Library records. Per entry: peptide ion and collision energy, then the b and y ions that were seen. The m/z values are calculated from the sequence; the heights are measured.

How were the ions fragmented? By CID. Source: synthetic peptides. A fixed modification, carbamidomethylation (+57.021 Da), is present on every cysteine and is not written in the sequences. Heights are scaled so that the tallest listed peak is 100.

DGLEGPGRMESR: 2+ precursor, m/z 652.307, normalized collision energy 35
262.1510 ... 17 = y2
286.1397 ... 1 = b3
368.1819 ... 1 = y6²⁺
391.1936 ... 1 = y3
391.6932 ... 1 = b8²⁺
415.1823 ... 1 = b4
445.2191 ... 25 = y8²⁺
457.2134 ... 1 = b9²⁺
472.2038 ... 1 = b5
509.7404 ... 1 = y9²⁺
521.7347 ... 1 = b10²⁺
522.2341 ... 3 = y4
565.2507 ... 1 = b11²⁺
566.2824 ... 2 = y10²⁺
594.7932 ... 100 = y11²⁺
626.2780 ... 1 = b7
678.3351 ... 1 = y5
735.3566 ... 1 = y6
782.3792 ... 2 = b8
832.4094 ... 1 = y7
889.4308 ... 1 = y8
913.4196 ... 1 = b9
1018.4734 ... 1 = y9
1042.4623 ... 17 = b10
1129.4943 ... 1 = b11
1131.5575 ... 1 = y10
1188.5790 ... 1 = y11

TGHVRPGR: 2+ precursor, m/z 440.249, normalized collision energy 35
159.0764 ... 1 = b2
175.1190 ... 6 = y1
198.1055 ... 1 = b4²⁺
232.1404 ... 1 = y2
243.1508 ... 100 = y4²⁺
292.6850 ... 2 = y5²⁺
296.1353 ... 10 = b3
324.6824 ... 1 = b6²⁺
329.1932 ... 20 = y3
353.1932 ... 21 = b7²⁺
361.2144 ... 17 = y6²⁺
389.7252 ... 6 = y7²⁺
395.2037 ... 6 = b4
485.2943 ... 3 = y4
551.3049 ... 13 = b5
584.3627 ... 4 = y5
648.3576 ... 2 = b6
705.3791 ... 6 = b7
721.4216 ... 1 = y6
778.4431 ... 1 = y7

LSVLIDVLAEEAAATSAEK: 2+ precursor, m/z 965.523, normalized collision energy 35
276.1554 ... 1 = y2
300.1918 ... 1 = b3
347.1925 ... 7 = y3
413.2758 ... 5 = b4
434.2245 ... 28 = y4
439.2167 ... 1 = y9²⁺
526.3599 ... 5 = b5
535.2722 ... 34 = y5
595.7986 ... 1 = y12²⁺
606.3093 ... 55 = y6
641.3868 ... 12 = b6
645.3328 ... 1 = y13²⁺
677.3464 ... 55 = y7
740.4553 ... 22 = b7
748.3835 ... 34 = y8
759.3883 ... 5 = y15²⁺
815.9304 ... 9 = y16²⁺
853.5393 ... 24 = b8
865.4645 ... 5 = y17²⁺
877.4261 ... 32 = y9
908.9806 ... 1 = y18²⁺
924.5764 ... 18 = b9
1006.4688 ... 66 = y10
1053.6190 ... 11 = b10
1077.5059 ... 100 = y11
1182.6616 ... 14 = b11
1190.5900 ... 54 = y12
1253.6987 ... 23 = b12
1289.6583 ... 32 = y13
1324.7358 ... 23 = b13
1395.7729 ... 16 = b14
1404.6853 ... 36 = y14
1496.8207 ... 15 = b15
1517.7693 ... 11 = y15
1583.8527 ... 2 = b16
1630.8534 ... 2 = y16
1654.8898 ... 1 = b17
1783.9324 ... 5 = b18

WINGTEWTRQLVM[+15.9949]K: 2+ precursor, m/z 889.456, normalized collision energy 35
294.1482 ... 23 = y2
300.1707 ... 2 = b2
393.2166 ... 14 = y3
414.2136 ... 7 = b3
471.2350 ... 29 = b4
506.3007 ... 15 = y4
539.2973 ... 7 = y8²⁺
572.2827 ... 7 = b5
572.7803 ... 7 = b9²⁺
634.3593 ... 27 = y5
636.8096 ... 12 = b10²⁺
654.3425 ... 11 = y10²⁺
682.8532 ... 30 = y11²⁺
693.3517 ... 30 = b11²⁺
701.3253 ... 34 = b6
739.8746 ... 68 = y12²⁺
790.4604 ... 21 = y6
816.4036 ... 54 = b13²⁺
988.4523 ... 6 = b8
1077.5874 ... 34 = y8
1144.5535 ... 14 = b9
1206.6300 ... 17 = y9
1272.6119 ... 38 = b10
1307.6776 ... 14 = y10
1364.6991 ... 7 = y11
1385.6960 ... 56 = b11
1478.7421 ... 14 = y12
1484.7645 ... 100 = b12
1591.8260 ... 3 = y13
1631.7999 ... 8 = b13

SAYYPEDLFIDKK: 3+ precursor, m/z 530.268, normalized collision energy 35
147.1128 ... 1 = y1
159.0764 ... 22 = b2
252.1630 ... 1 = y4²⁺
275.2078 ... 15 = y2
322.1397 ... 20 = b3
325.6972 ... 1 = y5²⁺
382.2393 ... 6 = y6²⁺
390.2347 ... 1 = y3
439.7527 ... 2 = y7²⁺
485.2031 ... 13 = b4
503.3188 ... 3 = y4
552.8004 ... 71 = y9²⁺
582.2559 ... 1 = b5
634.3321 ... 100 = y10²⁺
650.3872 ... 3 = y5
711.2985 ... 2 = b6
721.8455 ... 1 = b12²⁺
751.3823 ... 11 = y12²⁺
763.4713 ... 3 = y6
826.3254 ... 2 = b7
878.4982 ... 1 = y7
939.4094 ... 1 = b8
1007.5408 ... 1 = y8
1086.4779 ... 1 = b9
1104.5935 ... 4 = y9
1199.5619 ... 1 = b10
1314.5889 ... 1 = b11

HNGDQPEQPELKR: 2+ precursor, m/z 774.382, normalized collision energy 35
252.1091 ... 17 = b2
303.2139 ... 4 = y2
309.1306 ... 2 = b3
325.1381 ... 1 = b6²⁺
416.2980 ... 13 = y3
424.1575 ... 51 = b4
450.2509 ... 1 = y7²⁺
453.6887 ... 1 = b8²⁺
545.3406 ... 4 = y4
552.2161 ... 43 = b5
562.8066 ... 5 = y9²⁺
620.3200 ... 2 = y10²⁺
623.2784 ... 2 = b11²⁺
642.3933 ... 54 = y5
648.8307 ... 10 = y11²⁺
649.2689 ... 10 = b6
687.3259 ... 2 = b12²⁺
705.8522 ... 67 = y12²⁺
770.4519 ... 1 = y6
778.3115 ... 1 = b7
899.4945 ... 6 = y7
906.3701 ... 31 = b8
996.5472 ... 100 = y8
1003.4228 ... 1 = b9
1124.6058 ... 76 = y9
1132.4653 ... 10 = b10
1239.6328 ... 8 = y10
1245.5494 ... 4 = b11
1296.6543 ... 49 = y11
1373.6444 ... 22 = b12
1410.6971 ... 9 = y12

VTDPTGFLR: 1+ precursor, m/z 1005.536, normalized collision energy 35
288.2030 ... 1 = y2
316.1503 ... 1 = b3
413.2031 ... 1 = b4
435.2714 ... 1 = y3
492.2929 ... 1 = y4
514.2507 ... 1 = b5
571.2722 ... 1 = b6
593.3406 ... 1 = y5
690.3933 ... 100 = y6
718.3406 ... 1 = b7
805.4203 ... 1 = y7
831.4247 ... 1 = b8
906.4680 ... 1 = y8

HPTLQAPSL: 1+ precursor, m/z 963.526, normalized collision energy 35
316.1867 ... 28 = y3
336.1666 ... 1 = b3
387.2238 ... 24 = y4
449.2507 ... 5 = b4
515.2824 ... 9 = y5
577.3093 ... 22 = b5
628.3665 ... 15 = y6
648.3464 ... 100 = b6
729.4141 ... 35 = y7
745.3992 ... 5 = b7
826.4669 ... 67 = y8
832.4312 ... 9 = b8

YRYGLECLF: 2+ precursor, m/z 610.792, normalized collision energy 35
279.1703 ... 7 = y2
320.1717 ... 10 = b2
327.1739 ... 1 = b5²⁺
439.2010 ... 7 = y3
471.7105 ... 9 = b7²⁺
483.2350 ... 10 = b3
528.2526 ... 100 = b8²⁺
540.2565 ... 2 = b4
568.2436 ... 6 = y4
653.3406 ... 11 = b5
681.3276 ... 1 = y5
738.3491 ... 1 = y6
782.3832 ... 15 = b6
901.4124 ... 14 = y7
942.4138 ... 13 = b7
1055.4979 ... 20 = b8
1057.5135 ... 1 = y8

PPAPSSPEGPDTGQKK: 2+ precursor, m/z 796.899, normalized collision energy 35
266.1499 ... 8 = b3
275.2078 ... 3 = y2
363.2027 ... 1 = b4
403.2664 ... 1 = y3
450.2347 ... 3 = b5
460.2878 ... 4 = y4
480.2433 ... 1 = y9²⁺
528.7697 ... 1 = y10²⁺
537.2667 ... 12 = b6
561.3355 ... 76 = y5
572.2856 ... 4 = y11²⁺
615.8017 ... 2 = y12²⁺
634.3195 ... 1 = b7
664.3281 ... 36 = y13²⁺
676.3624 ... 1 = y6
699.8466 ... 47 = y14²⁺
723.8466 ... 4 = b15²⁺
748.3730 ... 40 = y15²⁺
763.3621 ... 40 = b8
773.4152 ... 6 = y7
820.3835 ... 7 = b9
830.4366 ... 29 = y8
917.4363 ... 1 = b10
959.4792 ... 3 = y9
1032.4633 ... 100 = b11
1056.5320 ... 27 = y10
1133.5110 ... 6 = b12
1143.5641 ... 6 = y11
1190.5323 ... 4 = b13
1230.5961 ... 4 = y12
1318.5909 ... 26 = b14
1327.6488 ... 34 = y13
1398.6859 ... 5 = y14
1446.6859 ... 9 = b15
1495.7388 ... 2 = y15

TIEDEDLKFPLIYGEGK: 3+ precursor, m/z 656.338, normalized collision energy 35
204.1343 ... 1 = y2
215.1390 ... 3 = b2
277.1345 ... 1 = y5²⁺
333.6765 ... 1 = y6²⁺
344.1816 ... 1 = b3
390.1983 ... 1 = y4
390.2185 ... 1 = y7²⁺
438.7449 ... 6 = y8²⁺
459.2086 ... 1 = b4
472.7322 ... 1 = b8²⁺
512.2791 ... 2 = y9²⁺
546.2664 ... 1 = b9²⁺
553.2617 ... 4 = y5
576.3266 ... 2 = y10²⁺
588.2512 ... 1 = b5
594.7928 ... 1 = b10²⁺
632.8687 ... 6 = y11²⁺
666.3457 ... 3 = y6
690.3821 ... 2 = y12²⁺
703.2781 ... 2 = b6
707.8768 ... 1 = b12²⁺
754.9034 ... 3 = y13²⁺
779.4298 ... 2 = y7
789.4085 ... 1 = b13²⁺
812.4169 ... 8 = y14²⁺
816.3622 ... 1 = b7
876.9382 ... 100 = y15²⁺
882.4406 ... 1 = b15²⁺
933.4802 ... 1 = y16²⁺
944.4571 ... 2 = b8
1023.5510 ... 1 = y9
1091.5255 ... 2 = b9
1151.6459 ... 1 = y10
1188.5782 ... 1 = b10
1264.7300 ... 1 = y11
1301.6624 ... 1 = b11
1379.7570 ... 1 = y12
1414.7465 ... 1 = b12
1508.7996 ... 1 = y13

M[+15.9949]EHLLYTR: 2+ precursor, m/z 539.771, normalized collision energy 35
175.1190 ... 6 = y1
264.1178 ... 1 = b4²⁺
276.1666 ... 11 = y2
277.0853 ... 6 = b2
333.2027 ... 2 = y5²⁺
401.7321 ... 100 = y6²⁺
402.1915 ... 100 = b6²⁺
414.1442 ... 16 = b3
439.2299 ... 42 = y3
466.2534 ... 4 = y7²⁺
527.2283 ... 17 = b4
552.3140 ... 61 = y4
640.3123 ... 23 = b5
665.3981 ... 53 = y5
802.4570 ... 38 = y6
803.3756 ... 26 = b6
904.4233 ... 5 = b7
931.4996 ... 6 = y7

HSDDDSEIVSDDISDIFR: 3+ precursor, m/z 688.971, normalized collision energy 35
218.1394 ... 1 = y3²⁺
225.0982 ... 1 = b2
275.6528 ... 1 = y4²⁺
319.1689 ... 2 = y5²⁺
322.1874 ... 39 = y2
329.1092 ... 1 = b6²⁺
340.1252 ... 1 = b3
433.2243 ... 2 = y7²⁺
435.2714 ... 11 = y3
450.1725 ... 21 = b8²⁺
490.7378 ... 5 = y8²⁺
499.7067 ... 73 = b9²⁺
534.2538 ... 17 = y9²⁺
543.2227 ... 40 = b10²⁺
550.2984 ... 61 = y4
570.1790 ... 3 = b5
583.7880 ... 22 = y10²⁺
600.7362 ... 5 = b11²⁺
637.3304 ... 98 = y5
640.3301 ... 18 = y11²⁺
657.2111 ... 5 = b6
658.2497 ... 23 = b12²⁺
714.7917 ... 52 = b13²⁺
748.3674 ... 3 = y13²⁺
750.4145 ... 18 = y6
758.3077 ... 63 = b14²⁺
786.2537 ... 42 = b7
805.8809 ... 4 = y14²⁺
815.8212 ... 15 = b15²⁺
863.3943 ... 15 = y15²⁺
865.4414 ... 23 = y7
872.3632 ... 93 = b16²⁺
899.3377 ... 60 = b8
920.9078 ... 2 = y16²⁺
945.8974 ... 100 = b17²⁺
980.4683 ... 30 = y8
998.4061 ... 46 = b9
1067.5004 ... 47 = y9
1085.4382 ... 4 = b10
1166.5688 ... 9 = y10
1200.4651 ... 2 = b11
1279.6528 ... 1 = y11
1315.4921 ... 14 = b12
1428.5762 ... 1 = b13
1630.6351 ... 1 = b15

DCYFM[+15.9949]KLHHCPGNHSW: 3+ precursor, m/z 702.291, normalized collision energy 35
205.0972 ... 3 = y1
215.0977 ... 1 = y3²⁺
272.1191 ... 4 = y4²⁺
276.0649 ... 16 = b2
292.1292 ... 20 = y2
349.1562 ... 3 = y6²⁺
429.1716 ... 9 = y7²⁺
429.1881 ... 9 = y3
431.1671 ... 1 = b6²⁺
439.1282 ... 9 = b3
487.7092 ... 2 = b7²⁺
497.7010 ... 17 = y8²⁺
543.2310 ... 11 = y4
556.2386 ... 11 = b8²⁺
566.2305 ... 13 = y9²⁺
586.1966 ... 7 = b4
622.7725 ... 18 = y10²⁺
624.7681 ... 37 = b9²⁺
697.3052 ... 1 = y6
704.7834 ... 1 = b10²⁺
733.2320 ... 5 = b5
753.3098 ... 4 = b11²⁺
760.3377 ... 15 = y12²⁺
781.8205 ... 12 = b12²⁺
833.8719 ... 43 = y13²⁺
838.8420 ... 29 = b13²⁺
857.3359 ... 19 = y7
861.3270 ... 7 = b6
907.3714 ... 100 = b14²⁺
915.4036 ... 57 = y14²⁺
950.8875 ... 21 = b15²⁺
974.4110 ... 10 = b7
994.3948 ... 8 = y8
995.4189 ... 4 = y15²⁺
1111.4700 ... 21 = b8
1131.4537 ... 2 = y9
1244.5378 ... 1 = y10
1248.5288 ... 2 = b9
1408.5596 ... 1 = b10
1562.6338 ... 1 = b12